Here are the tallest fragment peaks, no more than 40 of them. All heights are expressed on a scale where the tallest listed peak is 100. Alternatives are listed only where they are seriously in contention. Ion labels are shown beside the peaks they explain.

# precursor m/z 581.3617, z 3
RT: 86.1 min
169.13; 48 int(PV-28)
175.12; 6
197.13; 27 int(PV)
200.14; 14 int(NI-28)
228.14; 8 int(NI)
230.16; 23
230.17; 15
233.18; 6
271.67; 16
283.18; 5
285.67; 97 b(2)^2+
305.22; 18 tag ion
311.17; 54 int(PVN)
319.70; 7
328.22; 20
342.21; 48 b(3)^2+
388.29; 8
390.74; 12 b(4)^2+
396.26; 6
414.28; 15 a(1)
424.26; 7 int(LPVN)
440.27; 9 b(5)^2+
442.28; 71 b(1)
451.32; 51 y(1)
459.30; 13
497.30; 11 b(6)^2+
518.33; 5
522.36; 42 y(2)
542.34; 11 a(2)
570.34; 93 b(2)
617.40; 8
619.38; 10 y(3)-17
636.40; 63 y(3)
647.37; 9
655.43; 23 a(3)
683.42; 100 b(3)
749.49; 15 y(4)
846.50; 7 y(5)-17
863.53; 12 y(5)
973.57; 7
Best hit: (tmtpro)-HQLPVNINAK(tmtpro) 0.99
Source protein: Ankyrin repeat domain-containing protein SOWAHC (Sowahc, Q8C0J6) | Taxon: Mus musculus | Observed mass: 1741.063 Da

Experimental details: The sample was sourced from Mus musculus. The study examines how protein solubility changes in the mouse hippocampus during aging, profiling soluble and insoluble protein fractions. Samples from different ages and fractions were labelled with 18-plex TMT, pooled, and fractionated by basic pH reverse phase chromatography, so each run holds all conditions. Sample conditions: run type: fraction series; material: hippocampus; fraction: 8. Enzyme used for proteolysis: trypsin. These are HCD spectra acquired on Orbitrap Exploris 480.